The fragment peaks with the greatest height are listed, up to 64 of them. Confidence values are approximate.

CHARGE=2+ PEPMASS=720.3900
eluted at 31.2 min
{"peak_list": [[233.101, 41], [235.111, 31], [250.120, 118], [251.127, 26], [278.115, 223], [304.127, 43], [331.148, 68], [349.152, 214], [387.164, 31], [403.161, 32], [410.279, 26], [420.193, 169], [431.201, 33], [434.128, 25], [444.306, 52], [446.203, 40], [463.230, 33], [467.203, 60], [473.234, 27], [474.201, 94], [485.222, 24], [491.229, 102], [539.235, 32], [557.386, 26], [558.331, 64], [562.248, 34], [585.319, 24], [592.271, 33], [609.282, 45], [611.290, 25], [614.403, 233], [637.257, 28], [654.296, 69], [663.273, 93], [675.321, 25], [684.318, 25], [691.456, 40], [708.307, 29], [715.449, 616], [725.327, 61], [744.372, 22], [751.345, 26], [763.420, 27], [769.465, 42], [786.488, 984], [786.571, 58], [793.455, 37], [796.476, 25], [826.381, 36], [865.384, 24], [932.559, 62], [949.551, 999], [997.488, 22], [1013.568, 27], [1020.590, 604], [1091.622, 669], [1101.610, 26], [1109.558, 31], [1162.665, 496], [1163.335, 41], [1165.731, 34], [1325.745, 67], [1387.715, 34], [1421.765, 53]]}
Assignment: NYAAAYATGLLVGR [very high]
PTMs: none; Elemental formula: C65H102N18O19; Precursor error: +6.0 ppm; Explained intensity: 82%; Bond coverage: 10 of 13; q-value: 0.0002; Residues the ladder does not order: V12-R14
Identified fragments: 949.551 y9+ | 786.488 y8+ | 1091.622 y11+ | 715.449 y7+ | 1020.590 y10+ | 1162.665 y12+ | 614.403 y6+ | 278.115 b2+ | 349.152 b3+ | 420.193 b4+ | 250.120 a2+ | 491.229 b5+ | 474.201 b5-NH3+ | 654.296 b6+ | 331.148 b3-H2O+ | 1325.745 y13+ | 725.327 b7+ | 769.465 y8-NH3+ | 826.381 b8+ | 463.230 a5+ | 403.161 b4-NH3+ | 235.111 internal YA | 1109.558 b11+ | 708.307 b7-NH3+ | 637.257 b6-NH3+ | 557.386 y5+ | 865.384 b9-H2O+

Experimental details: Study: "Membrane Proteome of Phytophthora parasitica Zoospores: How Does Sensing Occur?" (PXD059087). The sample is from Phytophthora nicotianae. Recorded for this sample: material: zoospore flagella membrane fraction; time: zoospore stage; medium: V8 liquid medium, then 2% water agar for 7 days, zoospores released in water; extract: membrane-enriched (Mem-PER), SDS-PAGE gel band in-gel tryptic digest. Peptides were produced with trypsin as the protease. The experiment used timsTOF Pro as its mass spectrometer.